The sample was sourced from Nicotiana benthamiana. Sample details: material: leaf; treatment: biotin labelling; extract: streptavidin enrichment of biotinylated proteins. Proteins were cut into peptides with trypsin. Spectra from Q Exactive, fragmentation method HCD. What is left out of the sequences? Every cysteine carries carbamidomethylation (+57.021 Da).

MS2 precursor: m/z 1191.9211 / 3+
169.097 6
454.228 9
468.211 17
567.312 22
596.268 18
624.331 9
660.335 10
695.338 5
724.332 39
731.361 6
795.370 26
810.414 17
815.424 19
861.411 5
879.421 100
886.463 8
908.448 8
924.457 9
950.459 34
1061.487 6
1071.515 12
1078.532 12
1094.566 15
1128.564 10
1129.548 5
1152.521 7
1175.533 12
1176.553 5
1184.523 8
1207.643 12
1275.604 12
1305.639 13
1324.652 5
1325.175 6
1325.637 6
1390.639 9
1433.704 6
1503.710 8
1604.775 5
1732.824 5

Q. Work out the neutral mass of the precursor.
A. Using (m/z − 1.00728) × 3, the mass is 3572.741 Da.

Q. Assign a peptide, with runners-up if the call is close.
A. GLDPALGWNGILSQQQYGNQQINQAPSVQSM[Oxidation]SK
ID confidence: confident

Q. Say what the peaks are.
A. y8 at 879.42, y9 at 950.46, b6 at 567.31, y8-CH4SO at 815.42, y5 at 596.27, y4 at 468.21, b8 at 810.41, b11 at 1094.57, y12 at 1305.64, y11-NH3 at 1175.53, b12 at 1207.64, y11-CH4SO at 1128.56, b7 at 624.33, b5 at 454.23, b9 at 924.46, y9-CH4SO at 886.46, internal-PA at 169.10, y13 at 1433.70, y24²⁺ at 1325.64, y10-NH3 at 1061.49, y6 at 695.34, y16 at 1732.82, y8-H2O at 861.41

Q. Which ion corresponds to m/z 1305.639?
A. Assignment for m/z 1305.639: y12, i.e. the last 12 residues (INQAPSVQSMSK), charge 1+.